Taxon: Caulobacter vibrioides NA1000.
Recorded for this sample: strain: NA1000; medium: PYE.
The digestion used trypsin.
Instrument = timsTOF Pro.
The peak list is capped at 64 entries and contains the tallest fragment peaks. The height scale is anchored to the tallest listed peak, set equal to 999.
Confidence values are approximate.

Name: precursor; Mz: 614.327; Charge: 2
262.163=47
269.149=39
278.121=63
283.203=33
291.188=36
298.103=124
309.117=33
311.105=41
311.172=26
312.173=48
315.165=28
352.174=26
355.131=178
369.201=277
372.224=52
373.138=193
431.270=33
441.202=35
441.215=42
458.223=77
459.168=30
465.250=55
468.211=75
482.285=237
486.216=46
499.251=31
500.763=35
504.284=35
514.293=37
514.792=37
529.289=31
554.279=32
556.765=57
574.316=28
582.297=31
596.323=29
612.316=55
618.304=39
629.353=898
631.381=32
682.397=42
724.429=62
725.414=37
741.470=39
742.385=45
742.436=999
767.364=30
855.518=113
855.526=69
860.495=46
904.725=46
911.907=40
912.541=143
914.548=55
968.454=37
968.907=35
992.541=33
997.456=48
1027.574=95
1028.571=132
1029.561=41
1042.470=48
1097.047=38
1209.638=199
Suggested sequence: EADGLIFLGHR (confidence 99%)
Mods: none
Elemental formula: C55H86N16O16
Calculated mass: 1226.6408 Da
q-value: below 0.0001
Protein: LacI-family transcriptional regulator (CCNA_01699, A0A0H3CA26)
Protein positions: 115-125
Taxon: Caulobacter vibrioides
Measured neutral mass: 1226.639 Da
Stretches of unproven order: E1-A2, H10-R11
Fragment ions:
262.163=47 (?)
269.149=39 (?)
278.121=63 (?)
283.203=33 (?)
291.188=36 (?)
298.103=124 (b3-H2O)
309.117=33 (?)
311.105=41 (?)
311.172=26 (?)
312.173=48 (y2)
315.165=28 (?)
352.174=26 (y3-NH3)
355.131=178 (b4-H2O)
369.201=277 (y3)
372.224=52 (?)
373.138=193 (b4)
431.270=33 (?)
441.202=35 (?)
441.215=42 (?)
458.223=77 (a5)
459.168=30 (?)
465.250=55 (y4-NH3)
468.211=75 (b5-H2O)
482.285=237 (y4)
486.216=46 (b5)
499.251=31 (?)
500.763=35 (?)
504.284=35 (?)
514.293=37 (y9 2+)
514.792=37 (y9 2+ isotope)
529.289=31 (?)
554.279=32 (?)
556.765=57 (?)
574.316=28 (?)
582.297=31 (?)
596.323=29 (?)
612.316=55 (y5-NH3)
618.304=39 (?)
629.353=898 (y5)
631.381=32 (?)
682.397=42 (?)
724.429=62 (?)
725.414=37 (y6-NH3)
741.470=39 (?)
742.385=45 (?)
742.436=999 (y6)
767.364=30 (?)
855.518=113 (y7)
855.526=69 (?)
860.495=46 (?)
904.725=46 (?)
911.907=40 (?)
912.541=143 (y8)
914.548=55 (?)
968.454=37 (?)
968.907=35 (?)
992.541=33 (?)
997.456=48 (?)
1027.574=95 (y9)
1028.571=132 (?)
1029.561=41 (?)
1042.470=48 (?)
1097.047=38 (?)
1209.638=199 (?)